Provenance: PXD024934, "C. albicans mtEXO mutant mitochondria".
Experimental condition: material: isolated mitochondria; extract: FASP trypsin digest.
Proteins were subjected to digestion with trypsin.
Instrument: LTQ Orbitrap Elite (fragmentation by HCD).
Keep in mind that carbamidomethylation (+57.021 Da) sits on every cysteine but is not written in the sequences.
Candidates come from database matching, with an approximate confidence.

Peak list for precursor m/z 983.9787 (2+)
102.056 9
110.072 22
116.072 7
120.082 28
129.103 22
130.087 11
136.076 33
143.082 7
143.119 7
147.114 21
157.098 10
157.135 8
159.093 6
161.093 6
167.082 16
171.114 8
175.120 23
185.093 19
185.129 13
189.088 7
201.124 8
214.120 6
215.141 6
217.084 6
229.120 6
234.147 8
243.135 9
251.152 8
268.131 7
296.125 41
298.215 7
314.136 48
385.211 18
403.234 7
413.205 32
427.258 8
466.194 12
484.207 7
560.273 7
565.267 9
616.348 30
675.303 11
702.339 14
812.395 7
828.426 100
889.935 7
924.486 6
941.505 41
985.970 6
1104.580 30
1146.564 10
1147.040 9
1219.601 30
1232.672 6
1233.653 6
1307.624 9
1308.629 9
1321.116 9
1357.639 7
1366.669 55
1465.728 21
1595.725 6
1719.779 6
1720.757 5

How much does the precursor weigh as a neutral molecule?
1965.943 Da, i.e. (m/z − 1.00728) × 2.

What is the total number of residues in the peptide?
The peptide has 17 residues.

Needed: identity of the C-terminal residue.
The residue is arginine (R).

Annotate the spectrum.
175.120 y1 +R; 403.234 y3 +VE; 616.348 y5 +NV; 828.426 y7 +PD; 941.505 y8 +L; 1104.580 y9 +Y; 1219.601 y10 +D; 1366.669 y11 +F; 1465.728 y12 +V; 889.935 y15++ +PSE; 189.088 b2 +ST; 924.486 y8-NH3; 268.131 b3-H2O; 484.207 b5-H2O; 161.093 a2; 157.098 internal-PS-CO; 167.082 internal-PS-H2O; 185.093 internal-PS; 201.124 internal-EV-CO; 214.120 internal-NV; 217.084 internal-SE; 229.120 internal-EV; 296.125 internal-PSE-H2O; 314.136 internal-PSE; 413.205 internal-PSEV; 560.273 internal-PSEVF; 675.303 internal-PSEVFD; 102.056 imm E; 120.082 imm F; 136.076 imm Y

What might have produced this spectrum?
STPSEVFDYLPDNVVER 0.99

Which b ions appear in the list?
b2.

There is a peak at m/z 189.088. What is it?
m/z 189.088 is b2: the first 2 residues (ST), charge 1+.

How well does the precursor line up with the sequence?
Theory gives m/z 983.9733; the error is then +5.5 ppm.

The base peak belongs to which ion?
What appears at m/z 828.426 is y7, namely the last 7 residues (PDNVVER), charge 1+.